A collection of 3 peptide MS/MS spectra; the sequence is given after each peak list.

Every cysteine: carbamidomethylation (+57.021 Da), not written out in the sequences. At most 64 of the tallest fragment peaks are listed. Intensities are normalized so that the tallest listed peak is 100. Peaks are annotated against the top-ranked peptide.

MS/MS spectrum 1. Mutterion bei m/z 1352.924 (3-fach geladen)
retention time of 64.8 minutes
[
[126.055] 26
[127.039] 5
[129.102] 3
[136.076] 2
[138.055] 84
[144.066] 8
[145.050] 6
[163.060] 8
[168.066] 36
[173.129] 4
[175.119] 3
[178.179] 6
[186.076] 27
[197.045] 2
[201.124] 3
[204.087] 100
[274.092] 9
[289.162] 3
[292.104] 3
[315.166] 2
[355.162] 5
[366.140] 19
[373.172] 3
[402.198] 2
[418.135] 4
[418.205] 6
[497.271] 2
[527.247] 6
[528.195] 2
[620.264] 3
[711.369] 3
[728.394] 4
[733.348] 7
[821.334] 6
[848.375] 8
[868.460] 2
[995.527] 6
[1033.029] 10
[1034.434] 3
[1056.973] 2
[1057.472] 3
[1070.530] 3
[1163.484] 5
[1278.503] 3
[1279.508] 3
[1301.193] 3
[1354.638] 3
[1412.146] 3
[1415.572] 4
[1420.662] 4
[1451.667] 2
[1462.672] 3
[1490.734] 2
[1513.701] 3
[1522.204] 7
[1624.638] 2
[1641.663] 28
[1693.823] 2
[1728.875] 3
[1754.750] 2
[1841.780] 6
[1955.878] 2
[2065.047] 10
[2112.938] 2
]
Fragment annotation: 175.119 is y1+ +R | 289.162 is y2+ +N | 418.205 is y3+ +E | 620.264 is y5+ +SD | 733.348 is y6+ +I | 848.375 is y7+ +D | 1034.434 is y9+ +AD | 1163.484 is y10+ +E | 1278.503 is y11+ +D | 1415.572 is y12+ +H | 1641.663 is y14+ +PE | 821.334 is y14++ | 1754.750 is y15+ +I | 1841.780 is y16+ +S | 2112.938 is y19+ +SAI | 1056.973 is y19++ | 201.124 is b2+ +TV | 315.166 is b3+ +N | 402.198 is b4+ +S | 728.394 is b7+ +LNV | 1624.638 is y14-NH3+ | 497.271 is b5-H2O+ | 711.369 is b7-NH3+ | 868.460 is b9-H2O+ | 173.129 is a2+ | 138.055 is HexNAc fragment oxonium | 144.066 is HexNAc fragment oxonium | 168.066 is HexNAc-2H2O oxonium | 186.076 is HexNAc-H2O oxonium | 204.087 is HexNAc oxonium | 366.140 is HexHexNAc oxonium | 528.195 is Hex2HexNAc oxonium | 1420.662 is Y0++ | 1522.204 is Y1++ | 1057.472 is y19++ M+1 | 1279.508 is y11+ M+1
Proposed sequence: TVNSLNVSAISIPEHDEADDISDENR with an N-glycan of about 1216 Da, composition not settled
Probability correct: 90%

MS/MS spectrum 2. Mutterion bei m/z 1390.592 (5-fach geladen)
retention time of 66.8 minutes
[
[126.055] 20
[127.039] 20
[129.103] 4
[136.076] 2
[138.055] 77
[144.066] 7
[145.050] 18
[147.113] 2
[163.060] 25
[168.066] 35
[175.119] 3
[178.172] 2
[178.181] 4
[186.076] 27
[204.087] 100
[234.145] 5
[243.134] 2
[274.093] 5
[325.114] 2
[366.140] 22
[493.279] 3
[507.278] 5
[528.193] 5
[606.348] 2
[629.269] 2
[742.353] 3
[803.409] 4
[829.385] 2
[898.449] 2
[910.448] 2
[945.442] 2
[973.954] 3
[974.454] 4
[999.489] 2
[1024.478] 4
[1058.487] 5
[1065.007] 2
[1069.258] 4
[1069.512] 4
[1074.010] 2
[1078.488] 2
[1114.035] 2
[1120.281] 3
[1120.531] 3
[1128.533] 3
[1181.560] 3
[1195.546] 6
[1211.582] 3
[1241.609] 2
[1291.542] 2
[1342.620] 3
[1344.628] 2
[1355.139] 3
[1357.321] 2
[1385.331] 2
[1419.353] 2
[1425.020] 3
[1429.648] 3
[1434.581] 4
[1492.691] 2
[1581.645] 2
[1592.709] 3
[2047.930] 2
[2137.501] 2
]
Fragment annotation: 147.113 is y1+ +K | 234.145 is y2+ +S | 507.278 is y5+ +SSV | 606.348 is y6+ +V | 898.449 is y8+ +EY | 1058.487 is y9+ +C | 1195.546 is y10+ +H | 1342.620 is y11+ +F | 1429.648 is y12+ +S | 1592.709 is y13+ +Y | 945.442 is y16++ +PSI | 973.954 is y17++ +G | 2047.930 is y18+ +T | 1024.478 is y18++ | 1074.010 is y19++ +V | 1181.560 is y21++ +SQ | 243.134 is b2+ +LE | 493.279 is b4+ +IH | 129.103 is y1-H2O+ | 1065.007 is y19-H2O++ | 138.055 is HexNAc fragment oxonium | 144.066 is HexNAc fragment oxonium | 168.066 is HexNAc-2H2O oxonium | 186.076 is HexNAc-H2O oxonium | 204.087 is HexNAc oxonium | 274.093 is NeuAc-H2O oxonium | 366.140 is HexHexNAc oxonium | 528.193 is Hex2HexNAc oxonium | 1357.321 is Y1+++ | 1425.020 is Y2+++ | 136.076 is imm. Y | 974.454 is y17++ M+1
Proposed sequence: LEIHSNGSVAHFNVSQVTGPSIYSFHCEYVSSVSK carrying about 3082 Da of N-glycan of unsettled composition
Probability correct: 90%

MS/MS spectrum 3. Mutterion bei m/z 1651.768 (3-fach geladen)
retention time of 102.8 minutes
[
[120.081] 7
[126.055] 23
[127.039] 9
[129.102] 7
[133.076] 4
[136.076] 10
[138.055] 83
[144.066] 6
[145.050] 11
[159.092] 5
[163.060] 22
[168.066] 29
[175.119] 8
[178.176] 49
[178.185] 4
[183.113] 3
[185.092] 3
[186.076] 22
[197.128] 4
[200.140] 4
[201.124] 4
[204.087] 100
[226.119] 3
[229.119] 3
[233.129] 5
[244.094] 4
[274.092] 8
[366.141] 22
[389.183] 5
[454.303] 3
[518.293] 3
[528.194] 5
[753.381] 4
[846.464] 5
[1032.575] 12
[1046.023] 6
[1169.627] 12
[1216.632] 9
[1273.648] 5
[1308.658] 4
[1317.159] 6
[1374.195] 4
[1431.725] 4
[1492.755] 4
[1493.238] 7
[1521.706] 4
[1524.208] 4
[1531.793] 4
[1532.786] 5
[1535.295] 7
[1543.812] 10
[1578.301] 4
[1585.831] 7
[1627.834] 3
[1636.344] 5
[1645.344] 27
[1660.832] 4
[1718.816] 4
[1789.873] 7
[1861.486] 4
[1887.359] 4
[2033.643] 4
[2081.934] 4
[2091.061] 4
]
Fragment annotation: 175.119 is y1+ +R | 518.293 is y4+ +ETL | 846.464 is y7+ +NTL | 1032.575 is y9+ +SV | 1169.627 is y10+ +H | 1531.793 is y13+ +NTF | 1660.832 is y14+ +E | 1789.873 is y15+ +E | 2091.061 is y18+ +STL | 1046.023 is y18++ | 1273.648 is y22++ | 1317.159 is y23++ +S | 454.303 is b4+ | 1308.658 is y23-NH3++ | 753.381 is b7-NH3+ | 138.055 is HexNAc fragment oxonium | 144.066 is HexNAc fragment oxonium | 168.066 is HexNAc-2H2O oxonium | 186.076 is HexNAc-H2O oxonium | 204.087 is HexNAc oxonium | 366.141 is HexHexNAc oxonium | 528.194 is Hex2HexNAc oxonium | 1543.812 is Y0++ | 1645.344 is Y1++ | 183.113 is internal LS-H2O | 201.124 is internal LS | 244.094 is internal EN | 120.081 is imm. F | 1532.786 is y13+ M+1
Proposed sequence: LLN(+1866.69)LSDNLLSTLEENTFHSVNTLETLR
Probability correct: 90%

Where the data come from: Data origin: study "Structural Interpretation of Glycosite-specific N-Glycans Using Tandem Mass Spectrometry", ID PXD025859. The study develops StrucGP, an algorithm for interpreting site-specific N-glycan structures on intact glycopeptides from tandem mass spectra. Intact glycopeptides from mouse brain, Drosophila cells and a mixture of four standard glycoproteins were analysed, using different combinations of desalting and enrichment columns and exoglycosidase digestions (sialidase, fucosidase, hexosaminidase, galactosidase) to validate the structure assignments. Proteins reduced (DTT), alkylated (iodoacetamide), trypsin digested twice, desalted on C18/HLB; intact glycopeptides enriched by Oasis MAX and/or ZIC-HILIC in different orders; some treated with exoglycosidases; LC-MS/MS on Orbitrap Fusion Lumos with stepped collision energy. Recorded for this sample: organism: Mus musculus; material: brain; treatment: untreated; extract: MAX glycopeptide enrichment. Proteolysis: trypsin. The peptide ions were fragmented by HCD; the mass spectrometer was Orbitrap Fusion Lumos.